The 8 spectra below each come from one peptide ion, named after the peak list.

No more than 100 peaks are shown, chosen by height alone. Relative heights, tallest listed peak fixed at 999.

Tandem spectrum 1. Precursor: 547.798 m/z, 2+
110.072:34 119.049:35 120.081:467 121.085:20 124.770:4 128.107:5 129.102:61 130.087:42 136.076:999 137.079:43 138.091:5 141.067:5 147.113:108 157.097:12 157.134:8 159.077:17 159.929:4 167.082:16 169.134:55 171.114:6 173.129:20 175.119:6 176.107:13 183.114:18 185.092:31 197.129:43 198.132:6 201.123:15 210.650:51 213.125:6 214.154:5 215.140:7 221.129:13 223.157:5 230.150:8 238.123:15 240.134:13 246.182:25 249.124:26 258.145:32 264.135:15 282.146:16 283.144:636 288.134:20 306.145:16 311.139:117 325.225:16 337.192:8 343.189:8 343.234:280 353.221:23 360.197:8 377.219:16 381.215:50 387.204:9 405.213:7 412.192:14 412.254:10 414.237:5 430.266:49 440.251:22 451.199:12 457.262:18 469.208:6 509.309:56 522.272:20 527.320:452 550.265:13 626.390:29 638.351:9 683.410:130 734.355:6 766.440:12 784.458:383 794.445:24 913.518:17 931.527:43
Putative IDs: {"YFTGVPSPVK": 0.99}
PTMs: none
Peak annotations: 147.113 -> y1, 246.182 -> y2, 343.234 -> y3, 430.266 -> y4, 527.320 -> y5, 626.390 -> y6, 683.410 -> y7, 784.458 -> y8, 931.527 -> y9, 311.139 -> b2, 412.192 -> b3, 469.208 -> b4, 129.102 -> y1-H2O, 130.087 -> y1-NH3, 325.225 -> y3-H2O, 412.254 -> y4-H2O, 509.309 -> y5-H2O, 766.440 -> y8-H2O, 913.518 -> y9-H2O, 457.262 -> y9-H2O++, 451.199 -> b4-H2O, 550.265 -> b5-H2O, 734.355 -> b7-H2O, 283.144 -> a2, 141.067 -> internal TG-H2O, 157.097 -> internal GV, 159.077 -> internal TG, 167.082 -> internal PS-H2O, 169.134 -> internal VP-CO, 185.092 -> internal PS, 197.129 -> internal VP, 221.129 -> internal FT-CO, 240.134 -> internal TGV-H2O, 249.124 -> internal FT, 258.145 -> internal TGV, 264.135 -> internal PSP-H2O, 282.146 -> internal PSP, 288.134 -> internal FTG-H2O, 306.145 -> internal FTG, 381.215 -> internal VPSP, 405.213 -> internal FTGV, 120.081 -> imm. F, 136.076 -> imm. Y, 121.085 -> imm. F M+1, 137.079 -> imm. Y M+1, 198.132 -> internal VP M+1

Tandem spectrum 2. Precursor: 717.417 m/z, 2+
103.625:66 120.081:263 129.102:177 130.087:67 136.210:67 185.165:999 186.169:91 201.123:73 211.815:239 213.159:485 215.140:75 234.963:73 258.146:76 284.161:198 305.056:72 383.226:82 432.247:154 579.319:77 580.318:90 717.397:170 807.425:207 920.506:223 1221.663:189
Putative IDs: {"VLSTLLDIFGVEK": 0.90}
PTMs: none
Peak annotations: 432.247 -> y4, 579.319 -> y5, 807.425 -> y7, 920.506 -> y8, 1221.663 -> y11, 213.159 -> b2, 129.102 -> y1-H2O, 130.087 -> y1-NH3, 258.146 -> y2-H2O, 383.226 -> b4-H2O, 185.165 -> a2, 201.123 -> internal LS, 215.140 -> internal TL, 120.081 -> imm. F, 186.169 -> a2 M+1

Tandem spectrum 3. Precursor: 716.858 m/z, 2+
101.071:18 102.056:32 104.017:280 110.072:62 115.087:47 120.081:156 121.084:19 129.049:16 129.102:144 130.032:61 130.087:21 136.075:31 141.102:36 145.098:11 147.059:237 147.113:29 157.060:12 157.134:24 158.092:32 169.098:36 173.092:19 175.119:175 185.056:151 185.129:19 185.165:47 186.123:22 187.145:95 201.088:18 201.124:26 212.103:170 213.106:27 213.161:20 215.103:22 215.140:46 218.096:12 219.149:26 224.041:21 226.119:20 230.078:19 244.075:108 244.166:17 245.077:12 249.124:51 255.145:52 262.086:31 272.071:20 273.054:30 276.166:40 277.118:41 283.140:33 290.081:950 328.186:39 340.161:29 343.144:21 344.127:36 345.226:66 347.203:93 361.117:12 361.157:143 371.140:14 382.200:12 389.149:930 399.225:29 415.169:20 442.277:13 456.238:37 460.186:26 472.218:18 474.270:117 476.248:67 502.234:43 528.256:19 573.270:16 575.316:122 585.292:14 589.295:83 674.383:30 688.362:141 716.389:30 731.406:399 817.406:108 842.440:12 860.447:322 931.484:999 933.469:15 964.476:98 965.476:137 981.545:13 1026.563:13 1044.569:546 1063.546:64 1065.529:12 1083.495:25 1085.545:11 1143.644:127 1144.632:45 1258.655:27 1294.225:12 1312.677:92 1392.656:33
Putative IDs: {"C[+71.0371]DVIAEGVVEATR": 0.90}
Peak annotations: 175.119 -> y1, 276.166 -> y2, 347.203 -> y3, 476.248 -> y4, 575.316 -> y5, 674.383 -> y6, 731.406 -> y7, 860.447 -> y8, 931.484 -> y9, 1044.569 -> y10, 1143.644 -> y11, 1258.655 -> y12, 290.081 -> b2, 389.149 -> b3, 502.234 -> b4, 573.270 -> b5, 158.092 -> y1-NH3, 842.440 -> y8-H2O, 1026.563 -> y10-H2O, 272.071 -> b2-H2O, 371.140 -> b3-H2O, 147.059 -> a1, 262.086 -> a2, 361.157 -> a3, 145.098 -> internal AT-CO, 157.134 -> internal IA-CO, 173.092 -> internal AT, 185.129 -> internal IA, 185.165 -> internal VI-CO, 201.088 -> internal AE, 213.161 -> internal VI, 215.103 -> internal DV, 328.186 -> internal DVI, 399.225 -> internal DVIA, 102.056 -> imm. E

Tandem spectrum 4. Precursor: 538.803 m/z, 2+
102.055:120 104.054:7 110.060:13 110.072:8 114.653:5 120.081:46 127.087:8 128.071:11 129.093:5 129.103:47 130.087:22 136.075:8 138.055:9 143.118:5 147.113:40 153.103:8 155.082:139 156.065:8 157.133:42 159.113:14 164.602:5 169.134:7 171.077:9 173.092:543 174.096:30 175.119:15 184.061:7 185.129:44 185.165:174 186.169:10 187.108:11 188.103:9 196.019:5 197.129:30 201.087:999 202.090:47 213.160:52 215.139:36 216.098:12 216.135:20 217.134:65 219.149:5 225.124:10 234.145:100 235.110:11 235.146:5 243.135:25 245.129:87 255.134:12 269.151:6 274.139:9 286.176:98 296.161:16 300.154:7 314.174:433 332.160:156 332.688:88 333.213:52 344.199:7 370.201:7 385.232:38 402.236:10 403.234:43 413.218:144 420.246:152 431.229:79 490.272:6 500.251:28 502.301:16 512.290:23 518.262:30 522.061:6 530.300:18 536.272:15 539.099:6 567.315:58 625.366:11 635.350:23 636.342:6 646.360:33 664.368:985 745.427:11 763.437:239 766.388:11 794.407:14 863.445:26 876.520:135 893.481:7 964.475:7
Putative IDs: {"AEIVPFSVSK": 0.99}
PTMs: none
Peak annotations: 147.113 -> y1, 234.145 -> y2, 333.213 -> y3, 420.246 -> y4, 567.315 -> y5, 664.368 -> y6, 332.688 -> y6++, 763.437 -> y7, 876.520 -> y8, 201.087 -> b2, 314.174 -> b3, 129.103 -> y1-H2O, 130.087 -> y1-NH3, 216.135 -> y2-H2O, 402.236 -> y4-H2O, 646.360 -> y6-H2O, 745.427 -> y7-H2O, 296.161 -> b3-H2O, 173.092 -> a2, 286.176 -> a3, 159.113 -> internal SV-CO, 169.134 -> internal VP-CO, 185.165 -> internal IV-CO, 187.108 -> internal SV, 197.129 -> internal VP, 213.160 -> internal IV, 215.139 -> internal EI-CO, 217.134 -> internal PF-CO, 225.124 -> internal EI-H2O, 235.110 -> internal FS, 243.135 -> internal EI, 245.129 -> internal PF, 274.139 -> internal SVS, 332.160 -> internal PFS, 344.199 -> internal VPF, 431.229 -> internal VPFS, 518.262 -> internal PFSVS, 102.055 -> imm. E, 120.081 -> imm. F, 174.096 -> a2 M+1, 186.169 -> internal IV-CO M+1, 202.090 -> b2 M+1, 235.146 -> y2 M+1

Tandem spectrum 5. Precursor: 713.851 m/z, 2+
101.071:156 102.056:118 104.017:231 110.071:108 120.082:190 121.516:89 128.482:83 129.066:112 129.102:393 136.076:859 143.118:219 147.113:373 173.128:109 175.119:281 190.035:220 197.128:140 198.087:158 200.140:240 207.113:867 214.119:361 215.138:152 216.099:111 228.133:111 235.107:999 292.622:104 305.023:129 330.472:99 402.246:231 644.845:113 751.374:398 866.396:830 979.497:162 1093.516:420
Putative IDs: {"AYVNIDSFDINR": 0.99}
PTMs: none
Peak annotations: 175.119 -> y1, 402.246 -> y3, 751.374 -> y6, 866.396 -> y7, 979.497 -> y8, 1093.516 -> y9, 235.107 -> b2, 207.113 -> a2, 200.140 -> internal NI-CO, 214.119 -> internal VN, 228.133 -> internal NI, 120.082 -> imm. F, 136.076 -> imm. Y

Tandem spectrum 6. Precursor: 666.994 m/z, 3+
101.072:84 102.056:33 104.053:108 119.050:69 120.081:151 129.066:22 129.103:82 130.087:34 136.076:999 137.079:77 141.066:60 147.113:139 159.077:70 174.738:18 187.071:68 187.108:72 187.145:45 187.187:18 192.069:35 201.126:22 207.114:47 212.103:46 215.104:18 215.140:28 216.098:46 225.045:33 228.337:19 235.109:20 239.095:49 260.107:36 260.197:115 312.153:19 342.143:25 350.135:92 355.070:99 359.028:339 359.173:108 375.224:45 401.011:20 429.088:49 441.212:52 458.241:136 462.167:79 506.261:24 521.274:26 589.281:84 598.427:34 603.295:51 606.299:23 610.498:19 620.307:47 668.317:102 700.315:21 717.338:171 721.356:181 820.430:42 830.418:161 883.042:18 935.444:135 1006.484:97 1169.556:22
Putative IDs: {"NPFVMQIYADVTNMDIK": 0.99}
PTMs: none
Peak annotations: 147.113 -> y1, 260.197 -> y2, 375.224 -> y3, 506.261 -> y4, 620.307 -> y5, 721.356 -> y6, 820.430 -> y7, 935.444 -> y8, 1006.484 -> y9, 1169.556 -> y10, 212.103 -> b2, 359.173 -> b3, 458.241 -> b4, 589.281 -> b5, 717.338 -> b6, 830.418 -> b7, 129.103 -> y1-H2O, 130.087 -> y1-NH3, 342.143 -> b3-NH3, 441.212 -> b4-NH3, 700.315 -> b6-NH3, 159.077 -> internal AD-CO, 187.071 -> internal AD, 187.108 -> internal DV-CO, 207.114 -> internal YA-CO, 215.104 -> internal DV, 216.098 -> internal TN, 235.109 -> internal YA, 260.107 -> internal MQ, 350.135 -> internal YAD, 462.167 -> internal TNMD, 603.295 -> internal PFVMQ, 101.072 -> imm. Q, 104.053 -> imm. M, 120.081 -> imm. F, 136.076 -> imm. Y, 137.079 -> imm. Y M+1

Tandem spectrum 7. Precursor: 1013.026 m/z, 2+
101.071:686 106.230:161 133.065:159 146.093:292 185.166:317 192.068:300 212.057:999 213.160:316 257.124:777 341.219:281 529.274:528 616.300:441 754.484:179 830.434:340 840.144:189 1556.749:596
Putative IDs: {"VLQQPNC[+71.0371]LEVTISPNGNK": 0.90}
Peak annotations: 529.274 -> y5, 616.300 -> y6, 830.434 -> y8, 1556.749 -> y14, 213.160 -> b2, 341.219 -> b3, 185.166 -> a2, 257.124 -> internal QQ, 101.071 -> imm. Q

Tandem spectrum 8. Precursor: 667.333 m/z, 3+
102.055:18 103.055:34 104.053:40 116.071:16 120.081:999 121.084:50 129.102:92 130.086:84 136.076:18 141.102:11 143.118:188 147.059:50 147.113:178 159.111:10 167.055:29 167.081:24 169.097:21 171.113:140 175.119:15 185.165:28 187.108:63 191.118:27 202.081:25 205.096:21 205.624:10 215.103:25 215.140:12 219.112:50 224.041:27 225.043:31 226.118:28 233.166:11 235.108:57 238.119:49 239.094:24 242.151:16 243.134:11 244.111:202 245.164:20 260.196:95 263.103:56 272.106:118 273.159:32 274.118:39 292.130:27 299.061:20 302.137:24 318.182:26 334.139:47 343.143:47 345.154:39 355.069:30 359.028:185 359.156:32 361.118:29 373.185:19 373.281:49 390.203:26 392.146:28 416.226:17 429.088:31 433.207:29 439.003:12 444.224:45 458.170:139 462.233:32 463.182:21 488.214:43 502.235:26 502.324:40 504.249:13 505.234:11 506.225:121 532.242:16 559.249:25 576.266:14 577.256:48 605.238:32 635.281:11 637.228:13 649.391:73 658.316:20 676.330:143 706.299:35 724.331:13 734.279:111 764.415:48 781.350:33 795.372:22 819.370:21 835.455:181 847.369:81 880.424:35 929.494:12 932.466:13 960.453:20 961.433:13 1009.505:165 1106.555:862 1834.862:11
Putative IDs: {"VAFGSVDFAPC[+71.0371]ADFELLK": 0.90}
Peak annotations: 147.113 -> y1, 260.196 -> y2, 373.281 -> y3, 502.324 -> y4, 649.391 -> y5, 764.415 -> y6, 835.455 -> y7, 1009.505 -> y8, 1106.555 -> y9, 171.113 -> b2, 318.182 -> b3, 462.233 -> b5, 676.330 -> b7, 129.102 -> y1-H2O, 130.086 -> y1-NH3, 444.224 -> b5-H2O, 658.316 -> b7-H2O, 143.118 -> a2, 141.102 -> internal AP-CO, 159.111 -> internal SV-CO, 169.097 -> internal AP, 187.108 -> internal SV, 191.118 -> internal AF-CO, 205.096 -> internal FG, 215.103 -> internal VD, 215.140 -> internal EL-CO, 219.112 -> internal AF, 235.108 -> internal DF-CO, 243.134 -> internal EL, 244.111 -> internal PC[+71.0371]-CO, 263.103 -> internal DF, 272.106 -> internal PC[+71.0371], 274.118 -> internal FGS-H2O, 292.130 -> internal FGS, 302.137 -> internal SVD, 334.139 -> internal DFA, 343.143 -> internal APC[+71.0371], 359.156 -> internal GSVD, 361.118 -> internal C[+71.0371]AD, 390.203 -> internal FEL, 392.146 -> internal DFE, 433.207 -> internal VDFA, 458.170 -> internal PC[+71.0371]AD, 463.182 -> internal ADFE, 605.238 -> internal PC[+71.0371]ADF, 734.279 -> internal PC[+71.0371]ADFE, 102.055 -> imm. E, 120.081 -> imm. F, 121.084 -> imm. F M+1

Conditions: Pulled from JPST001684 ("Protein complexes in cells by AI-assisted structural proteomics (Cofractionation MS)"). Species: Bacillus subtilis subsp. subtilis str. 168. Digestion enzyme: trypsin. What were the spectra measured on? Q Exactive.